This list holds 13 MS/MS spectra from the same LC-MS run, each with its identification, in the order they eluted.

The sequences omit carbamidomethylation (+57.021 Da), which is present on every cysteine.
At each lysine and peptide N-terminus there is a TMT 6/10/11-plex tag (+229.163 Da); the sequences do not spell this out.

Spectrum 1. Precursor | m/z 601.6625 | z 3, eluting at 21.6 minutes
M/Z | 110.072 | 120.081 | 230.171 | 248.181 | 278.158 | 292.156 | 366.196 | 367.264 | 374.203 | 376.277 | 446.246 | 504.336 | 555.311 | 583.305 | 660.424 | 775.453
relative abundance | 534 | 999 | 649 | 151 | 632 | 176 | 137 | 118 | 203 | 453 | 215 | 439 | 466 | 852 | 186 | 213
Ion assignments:
ion	m/z
y1	376.277
y2	504.336
y4	660.424
y5	775.453
b2	446.246
b3	583.305
b3(2+)	292.156
a3	555.311
Imm-H	110.072
Imm-F	120.081
tag ion	230.171
Proposed peptides: {"ESHFQGIDGVQK": "99%"}
Explained intensity: 81%
Residues whose order the peaks leave open: E1-S2, F4-I7, G9-V10

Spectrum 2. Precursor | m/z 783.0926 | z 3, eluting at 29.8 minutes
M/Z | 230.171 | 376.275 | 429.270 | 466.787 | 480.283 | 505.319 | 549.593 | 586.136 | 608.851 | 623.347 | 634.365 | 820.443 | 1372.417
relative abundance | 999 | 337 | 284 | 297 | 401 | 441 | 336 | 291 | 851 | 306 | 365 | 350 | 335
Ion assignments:
ion	m/z
y1	376.275
y2	505.319
y3	634.365
y4	820.443
b4(2+)	480.283
tag ion	230.171
Proposed peptides: {"EKNEVGESPVWEEK": "90%"}
Explained intensity: 52%
Residues whose order the peaks leave open: E1-E4, V5-V10

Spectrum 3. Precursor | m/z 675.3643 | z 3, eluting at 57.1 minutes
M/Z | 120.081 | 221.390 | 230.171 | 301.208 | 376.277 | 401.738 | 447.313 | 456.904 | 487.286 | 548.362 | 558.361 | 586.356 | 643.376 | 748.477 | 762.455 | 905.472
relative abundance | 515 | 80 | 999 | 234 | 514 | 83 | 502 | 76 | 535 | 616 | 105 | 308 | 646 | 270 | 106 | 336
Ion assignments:
ion	m/z
y1	376.277
y2	447.313
y3	548.362
y5	748.477
b1	301.208
b2	487.286
b3	586.356
b4	643.376
b6	905.472
a3	558.361
Imm-F	120.081
tag ion	230.171
Proposed peptides: {"AWVGFDNQESITAK": "99%"}
Explained intensity: 94%
Residues whose order the peaks leave open: F5-D6, N7-E9, S10-I11

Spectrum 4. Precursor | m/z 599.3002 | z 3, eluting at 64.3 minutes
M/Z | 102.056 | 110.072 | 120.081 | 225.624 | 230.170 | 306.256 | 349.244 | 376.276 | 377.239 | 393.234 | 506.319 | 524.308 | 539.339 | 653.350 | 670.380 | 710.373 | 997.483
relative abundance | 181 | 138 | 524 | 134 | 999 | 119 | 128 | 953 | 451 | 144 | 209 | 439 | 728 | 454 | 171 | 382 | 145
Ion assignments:
ion	m/z
y1	376.276
y2	539.339
y3	670.380
b1	377.239
b2	524.308
b3	653.350
b4	710.373
b7	997.483
a1	349.244
Imm-E	102.056
Imm-F	120.081
tag ion	230.170
Proposed peptides: {"FFEGTADEMYK": "99%"}
Explained intensity: 88%
Residues whose order the peaks leave open: T5-D7

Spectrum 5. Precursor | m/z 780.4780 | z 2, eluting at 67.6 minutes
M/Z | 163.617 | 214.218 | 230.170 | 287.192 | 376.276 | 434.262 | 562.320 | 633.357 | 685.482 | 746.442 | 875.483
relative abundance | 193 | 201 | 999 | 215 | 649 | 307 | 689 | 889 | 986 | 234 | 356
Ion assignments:
ion	m/z
y1	376.276
y4	685.482
b1	287.192
b2	434.262
b3	562.320
b4	633.357
b5	746.442
b6	875.483
tag ion	230.170
Proposed peptides: {"GFQALEPVLK": "99%"}
Explained intensity: 93%
Residues whose order the peaks leave open: P7-L9

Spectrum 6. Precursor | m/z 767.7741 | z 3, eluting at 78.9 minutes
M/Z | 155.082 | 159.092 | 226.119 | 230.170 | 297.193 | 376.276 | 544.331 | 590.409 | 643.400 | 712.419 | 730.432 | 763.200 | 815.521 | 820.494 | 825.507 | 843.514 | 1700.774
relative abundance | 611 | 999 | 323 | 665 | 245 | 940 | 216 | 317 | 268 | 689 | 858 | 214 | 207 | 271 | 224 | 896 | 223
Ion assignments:
ion	m/z
y1	376.276
y3	590.409
y5	820.494
b4	544.331
b5	643.400
b6	730.432
b7	843.514
b6-H2O	712.419
b7-H2O	825.507
a7	815.521
internal PG	155.082
internal PGA	226.119
Imm-W	159.092
tag ion	230.170
Proposed peptides: {"GVASVSLWPGAVQTETIK": "90%"}
Explained intensity: 92%
Residues whose order the peaks leave open: G1-S4, W8-Q13, T14-E15, T16-I17

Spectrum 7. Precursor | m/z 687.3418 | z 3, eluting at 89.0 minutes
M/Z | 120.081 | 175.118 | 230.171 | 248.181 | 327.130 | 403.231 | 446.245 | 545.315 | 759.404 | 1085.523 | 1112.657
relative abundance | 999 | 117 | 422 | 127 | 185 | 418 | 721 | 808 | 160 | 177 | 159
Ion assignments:
ion	m/z
y1	175.118
y3	403.231
y6	759.404
y9	1085.523
b2	446.245
b3	545.315
internal PND	327.130
Imm-F	120.081
tag ion	230.171
Proposed peptides: {"DTVPWFPNDIQDLDR": "90%"}
Explained intensity: 93%
Residues whose order the peaks leave open: D1-T2, P4-F6, P7-D9, I10-D12, L13-D14

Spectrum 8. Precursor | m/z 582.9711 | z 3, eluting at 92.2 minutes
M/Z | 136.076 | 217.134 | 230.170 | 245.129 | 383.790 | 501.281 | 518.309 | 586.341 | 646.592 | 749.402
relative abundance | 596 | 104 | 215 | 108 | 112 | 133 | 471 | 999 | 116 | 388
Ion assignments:
ion	m/z
y4	518.309
b3	586.341
b4	749.402
y4-NH3	501.281
internal PF-CO	217.134
internal PF	245.129
Imm-Y	136.076
tag ion	230.170
Proposed peptides: {"IQDYVMSYPFVR": "90%"}
Explained intensity: 93%
Residues whose order the peaks leave open: I1-D3, V5-Y8, P9-R12

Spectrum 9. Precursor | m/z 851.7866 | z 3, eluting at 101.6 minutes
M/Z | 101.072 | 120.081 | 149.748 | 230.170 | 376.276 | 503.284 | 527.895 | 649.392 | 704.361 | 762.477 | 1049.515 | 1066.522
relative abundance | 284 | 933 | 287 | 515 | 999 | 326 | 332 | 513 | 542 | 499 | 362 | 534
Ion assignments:
ion	m/z
y1	376.276
y3	649.392
y4	762.477
b2	503.284
b5	704.361
b8	1066.522
Imm-Q	101.072
Imm-F	120.081
tag ion	230.170
Proposed peptides: {"LCGSGFQSIINGAQEICLK": "90%"}
Explained intensity: 84%
Residues whose order the peaks leave open: L1-C2, G3-G5, F6-S8, I9-E15, C17-L18

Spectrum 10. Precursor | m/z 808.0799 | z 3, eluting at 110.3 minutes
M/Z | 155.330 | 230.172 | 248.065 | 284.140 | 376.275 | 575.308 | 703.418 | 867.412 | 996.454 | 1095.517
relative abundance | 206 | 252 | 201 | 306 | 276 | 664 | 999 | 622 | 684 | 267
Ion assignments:
ion	m/z
y1	376.275
y4	703.418
b3	575.308
b5	867.412
b6	996.454
b7	1095.517
internal PW	284.140
tag ion	230.172
Proposed peptides: {"DMVYEEVPLPWMPTEK": "90%"}
Explained intensity: 91%
Residues whose order the peaks leave open: D1-V3, Y4-E5, P8-M12, P13-E15

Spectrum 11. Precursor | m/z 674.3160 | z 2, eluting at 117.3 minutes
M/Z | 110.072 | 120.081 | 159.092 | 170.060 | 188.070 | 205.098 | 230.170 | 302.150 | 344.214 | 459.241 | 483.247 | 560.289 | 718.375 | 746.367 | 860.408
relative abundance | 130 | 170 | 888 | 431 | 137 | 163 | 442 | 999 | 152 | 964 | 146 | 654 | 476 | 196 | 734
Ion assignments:
ion	m/z
y1	205.098
y2	302.150
b1	344.214
b2	459.241
b3	560.289
b4	746.367
b5	860.408
a4	718.375
Imm-W	159.092
tag ion	230.170
Proposed peptides: {"NDTWNWPW": "99%"}
Explained intensity: 85%
Residues whose order the peaks leave open: none

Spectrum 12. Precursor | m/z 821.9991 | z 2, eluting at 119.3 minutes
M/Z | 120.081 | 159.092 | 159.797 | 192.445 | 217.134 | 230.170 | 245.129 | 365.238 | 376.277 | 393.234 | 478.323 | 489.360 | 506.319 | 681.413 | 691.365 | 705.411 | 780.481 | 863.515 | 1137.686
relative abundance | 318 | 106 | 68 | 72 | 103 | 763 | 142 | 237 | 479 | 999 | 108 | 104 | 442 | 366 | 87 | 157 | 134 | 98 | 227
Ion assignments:
ion	m/z
y1	376.277
y4	681.413
y5	780.481
y8	1137.686
b1	393.234
b2	506.319
b5	863.515
a1	365.238
a2	478.323
internal PF-CO	217.134
internal PF	245.129
Imm-F	120.081
tag ion	230.170
Proposed peptides: {"YLPFLVGFTK": "99%"}
Explained intensity: 88%
Residues whose order the peaks leave open: P3-L5, G7-T9

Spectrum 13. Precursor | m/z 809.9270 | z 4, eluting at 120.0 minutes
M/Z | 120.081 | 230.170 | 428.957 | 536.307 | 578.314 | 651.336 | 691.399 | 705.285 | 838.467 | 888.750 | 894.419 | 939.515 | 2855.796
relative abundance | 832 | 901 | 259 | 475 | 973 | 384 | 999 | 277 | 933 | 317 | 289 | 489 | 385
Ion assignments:
ion	m/z
y2	536.307
y3	651.336
y5	894.419
b3	578.314
b4	691.399
b5	838.467
b6	939.515
Imm-F	120.081
tag ion	230.170
Proposed peptides: {"YNALFTPDELQQVALPLLSNEDCK": "90%"}
Explained intensity: 84%
Residues whose order the peaks leave open: Y1-A3, P7-S19, N20-E21, C23-K24

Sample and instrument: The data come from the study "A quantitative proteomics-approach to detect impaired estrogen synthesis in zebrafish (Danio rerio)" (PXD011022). The material is from Danio rerio. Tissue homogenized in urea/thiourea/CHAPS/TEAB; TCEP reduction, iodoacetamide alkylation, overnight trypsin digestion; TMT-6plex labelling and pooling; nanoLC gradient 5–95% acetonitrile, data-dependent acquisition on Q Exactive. The sample: material: liver; time: 21 days exposure. The protease used was trypsin. MS used: Q Exactive.